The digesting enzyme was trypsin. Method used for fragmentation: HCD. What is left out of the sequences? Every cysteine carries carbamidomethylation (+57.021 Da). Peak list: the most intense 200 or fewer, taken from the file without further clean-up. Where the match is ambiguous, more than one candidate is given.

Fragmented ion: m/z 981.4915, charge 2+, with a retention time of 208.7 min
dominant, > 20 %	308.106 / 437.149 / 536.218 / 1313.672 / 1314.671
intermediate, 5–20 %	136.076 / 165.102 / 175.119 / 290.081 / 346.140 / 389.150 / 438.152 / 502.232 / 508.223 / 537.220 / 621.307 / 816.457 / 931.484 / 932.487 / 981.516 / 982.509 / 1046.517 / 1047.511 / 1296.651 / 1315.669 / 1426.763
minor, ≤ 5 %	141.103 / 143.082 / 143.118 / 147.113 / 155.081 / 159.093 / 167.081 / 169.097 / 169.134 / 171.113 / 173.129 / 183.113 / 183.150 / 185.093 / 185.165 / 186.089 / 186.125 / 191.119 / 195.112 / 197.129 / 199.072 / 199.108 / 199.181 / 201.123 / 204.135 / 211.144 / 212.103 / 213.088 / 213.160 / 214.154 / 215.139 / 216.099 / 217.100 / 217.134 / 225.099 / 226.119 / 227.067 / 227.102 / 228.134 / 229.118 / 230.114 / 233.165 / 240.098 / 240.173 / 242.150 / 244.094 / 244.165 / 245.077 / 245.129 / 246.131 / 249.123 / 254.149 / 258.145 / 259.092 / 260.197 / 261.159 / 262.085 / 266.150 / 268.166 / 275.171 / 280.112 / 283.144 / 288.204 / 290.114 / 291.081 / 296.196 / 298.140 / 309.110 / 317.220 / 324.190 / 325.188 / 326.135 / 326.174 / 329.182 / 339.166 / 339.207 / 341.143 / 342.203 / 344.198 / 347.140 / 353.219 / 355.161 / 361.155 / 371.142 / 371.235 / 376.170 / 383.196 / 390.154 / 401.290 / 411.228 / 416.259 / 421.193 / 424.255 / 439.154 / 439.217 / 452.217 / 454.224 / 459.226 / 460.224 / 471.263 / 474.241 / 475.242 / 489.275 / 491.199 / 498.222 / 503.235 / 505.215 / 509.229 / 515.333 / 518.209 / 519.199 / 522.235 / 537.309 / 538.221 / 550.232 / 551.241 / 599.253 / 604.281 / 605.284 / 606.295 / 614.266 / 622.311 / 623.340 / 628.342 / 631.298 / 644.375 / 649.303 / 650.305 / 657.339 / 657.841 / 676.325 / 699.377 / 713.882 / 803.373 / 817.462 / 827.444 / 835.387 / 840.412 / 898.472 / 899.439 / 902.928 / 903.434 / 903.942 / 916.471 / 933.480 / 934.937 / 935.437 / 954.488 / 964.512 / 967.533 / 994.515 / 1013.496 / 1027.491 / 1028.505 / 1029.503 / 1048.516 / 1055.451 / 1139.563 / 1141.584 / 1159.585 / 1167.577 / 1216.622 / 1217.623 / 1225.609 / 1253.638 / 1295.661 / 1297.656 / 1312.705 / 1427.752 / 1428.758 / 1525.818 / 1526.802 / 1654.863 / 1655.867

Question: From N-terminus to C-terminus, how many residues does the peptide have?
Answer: It contains 17 residues.

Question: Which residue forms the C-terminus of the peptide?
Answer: It is arginine (R).

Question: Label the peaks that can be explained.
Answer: 175.119 is y1; 288.204 is y2; 401.290 is y3; 515.333 is y4; 644.375 is y5; 816.457 is y7; 931.484 is y8; 1046.517 is y9; 1159.585 is y10; 1216.622 is y11; 1313.672 is y12; 657.339 is y12 2+; 1426.763 is y13; 713.882 is y13 2+; 1525.818 is y14; 1654.863 is y15; 308.106 is b2; 437.149 is b3; 536.218 is b4; 649.303 is b5; 803.373 is b7; 1028.505 is y9-H2O; 1141.584 is y10-H2O; 1295.661 is y12-H2O; 1296.651 is y12-NH3; 899.439 is y16-NH3 2+; 518.209 is b4-H2O; 631.298 is b5-H2O; 280.112 is a2; 508.223 is a4; 621.307 is a5; 143.118 is GL-CO internal; 155.081 is PG internal; 171.113 is GL internal; 183.150 is IP-CO internal; 185.165 is VI-CO internal; 201.123 is EV-CO internal; 211.144 is IP internal; 213.160 is VI internal; 216.099 is EN-CO internal; 228.134 is NL internal; 229.118 is EV internal; 244.094 is EN internal; 262.085 is CE-CO internal; 268.166 is IPG internal; 290.081 is CE internal; 324.190 is EVI-H2O internal; 342.203 is EVI internal; 383.196 is PGLN(+0.98) internal; 389.150 is CEV internal; 498.222 is PGLN(+0.98)D internal; 502.232 is CEVI internal; 309.110 is b2 isotope; 390.154 is CEV internal isotope; 438.152 is b3 isotope; 439.154 is b3 2nd isotope; 503.235 is CEVI internal isotope; 509.229 is a4 isotope; 537.220 is b4 isotope; 538.221 is b4 2nd isotope; 622.311 is a5 isotope; 650.305 is b5 isotope; 657.841 is y12 2+ isotope; 817.462 is y7 isotope; 932.487 is y8 isotope; 1029.503 is y9-H2O isotope; 1047.511 is y9 isotope; 1048.516 is y9 2nd isotope; 1217.623 is y11 isotope; 1297.656 is y12-NH3 isotope; 1314.671 is y12 isotope; 1315.669 is y12 2nd isotope; 1655.867 is y15 isotope

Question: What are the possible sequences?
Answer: FCEVIPGLN(+0.98)DTAENLLR (99%)

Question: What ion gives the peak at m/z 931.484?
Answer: m/z 931.484 is assigned as y8, that is, the last 8 residues (DTAENLLR), charge 1+.

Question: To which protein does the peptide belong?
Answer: Inositol-3-phosphate synthase 1 (ISYNA1, Q9NPH2), residues 234 to 250.

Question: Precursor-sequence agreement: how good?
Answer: Theory gives m/z 981.4855; the error is then +6.1 ppm.

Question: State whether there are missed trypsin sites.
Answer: None.